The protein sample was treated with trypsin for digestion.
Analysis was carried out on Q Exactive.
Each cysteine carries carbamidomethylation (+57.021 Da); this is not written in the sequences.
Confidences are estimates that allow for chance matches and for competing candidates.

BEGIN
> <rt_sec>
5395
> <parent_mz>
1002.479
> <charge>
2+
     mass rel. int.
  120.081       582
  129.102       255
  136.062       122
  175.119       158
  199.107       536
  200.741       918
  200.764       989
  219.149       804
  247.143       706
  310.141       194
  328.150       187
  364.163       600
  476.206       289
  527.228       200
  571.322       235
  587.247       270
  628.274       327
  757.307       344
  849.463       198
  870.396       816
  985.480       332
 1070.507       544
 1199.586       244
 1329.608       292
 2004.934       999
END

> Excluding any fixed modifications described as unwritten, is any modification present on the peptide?
No modifications to list.

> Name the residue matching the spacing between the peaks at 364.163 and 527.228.
The distance between the peaks is 163.065, which fits the residue mass of tyrosine (Y), 163.063.

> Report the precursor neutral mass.
2002.943 Da, from (m/z − 1.00728) × 2.

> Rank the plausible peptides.
FVTPTEMQSLLETYGCK - 0.99

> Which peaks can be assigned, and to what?
120.08 -> immonium F, 129.10 -> y1-H2O, 199.11 -> internal TP, 219.15 -> a2, 247.14 -> b2, 328.15 -> internal PTE, 364.16 -> y3, 527.23 -> y4, 587.25 -> internal PTEMQ, 628.27 -> y5, 757.31 -> y6, 870.40 -> y7, 1070.51 -> y9, 1329.61 -> y11

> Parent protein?
Ubiquinone biosynthesis O-methyltransferase, mitochondrial (412082, A0A7M7R5I9), residues 233 to 249.

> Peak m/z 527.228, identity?
At m/z 527.228: y4, corresponding to the last 4 residues (YGCK), charge 1+.